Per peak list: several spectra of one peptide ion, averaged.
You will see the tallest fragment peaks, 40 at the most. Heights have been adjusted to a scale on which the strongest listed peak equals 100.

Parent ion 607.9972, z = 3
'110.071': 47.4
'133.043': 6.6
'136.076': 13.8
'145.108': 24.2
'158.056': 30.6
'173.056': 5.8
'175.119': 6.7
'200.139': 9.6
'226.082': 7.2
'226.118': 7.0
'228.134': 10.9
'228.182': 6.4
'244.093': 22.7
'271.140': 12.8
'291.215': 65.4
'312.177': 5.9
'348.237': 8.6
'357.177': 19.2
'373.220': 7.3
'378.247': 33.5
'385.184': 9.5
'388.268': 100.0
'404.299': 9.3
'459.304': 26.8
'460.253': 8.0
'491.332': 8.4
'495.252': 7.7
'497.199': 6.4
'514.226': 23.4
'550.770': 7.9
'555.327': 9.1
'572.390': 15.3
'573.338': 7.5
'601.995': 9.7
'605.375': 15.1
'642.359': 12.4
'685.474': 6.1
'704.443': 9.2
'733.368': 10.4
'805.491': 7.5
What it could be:
1. [iTRAQ4plex]-IDSLC[Carbamidomethyl]FHTVNISK[iTRAQ4plex] [0.99]
Modifications: an iTRAQ 4-plex tag on the N-terminus, carbamidomethylation on C5 and an iTRAQ 4-plex tag on K13 | Formula: C75[13C]6H132N20[15N]2O23S | Explained intensity: 42% | Cleavages seen: 10 of 12 | Protein match: Merozoite surface protein P41 (PF41, Q8I1Y0) | Residues: 60-72 | Organism: Plasmodium falciparum
Ions assigned: 291.22 [y1], 378.25 [y2], 491.33 [y3], 605.38 [y4], 704.44 [y5], 805.49 [y6], 373.22 [b2], 460.25 [b3], 573.34 [b4], 733.37 [b5], 555.33 [b4-18], 550.77 [b8-18^2], 602.00 [p-18^3], 110.07 [imm. H], 133.04 [imm. C(cam)], 145.11 [whole tag]

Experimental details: In terms of species, the sample is from Plasmodium falciparum. Fragmentation method: HCD.